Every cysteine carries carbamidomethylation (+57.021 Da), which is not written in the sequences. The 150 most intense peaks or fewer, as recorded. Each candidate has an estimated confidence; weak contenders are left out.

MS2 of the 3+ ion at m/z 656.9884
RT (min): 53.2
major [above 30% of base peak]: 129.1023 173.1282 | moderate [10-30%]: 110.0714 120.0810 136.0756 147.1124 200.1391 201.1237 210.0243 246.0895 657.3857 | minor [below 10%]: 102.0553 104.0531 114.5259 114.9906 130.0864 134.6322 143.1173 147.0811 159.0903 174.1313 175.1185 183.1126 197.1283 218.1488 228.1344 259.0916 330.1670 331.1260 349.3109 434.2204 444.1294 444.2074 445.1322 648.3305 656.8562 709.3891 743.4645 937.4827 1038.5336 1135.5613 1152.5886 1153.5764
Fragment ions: 102.0553 (imm. E) | 104.0531 (imm. M) | 120.0810 (imm. F) | 129.1023 (y1-H2O) | 130.0864 (y1-NH3) | 147.1124 (y1) | 173.1282 (a2) | 174.1313 (a2 13C) | 183.1126 (b2-H2O) | 200.1391 (y2-H2O) | 201.1237 (b2) | 218.1488 (y2) | 228.1344 (NI internal) | 246.0895 (MN internal) | 259.0916 (EE internal) | 330.1670 (b3) | 331.1260 (NTD internal) | 434.2204 (y4) | 444.2074 (INTD internal) | 709.3891 (y6) | 937.4827 (y8) | 1038.5336 (y9) | 1135.5613 (y10-NH3) | 1152.5886 (y10)
Peptide: SLEEMNINTDIFKSEAK, 99%
Modifications: none | Monoisotopic mass: 1967.9510 Da | Precursor error: -3.9 ppm | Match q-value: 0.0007 | Order not fixed by the main ion series: S1-L2, E4-I7, D10-I11, F12-K13, S14-E15

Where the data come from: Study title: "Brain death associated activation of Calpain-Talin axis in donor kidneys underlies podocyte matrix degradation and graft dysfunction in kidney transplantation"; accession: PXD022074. The sample comes from Homo sapiens. The sample: run type: fraction series; material: kidney cortex biopsy, pooled; fraction: gel slice 15. enzyme=trypsin. What were the spectra measured on? Q Exactive HF.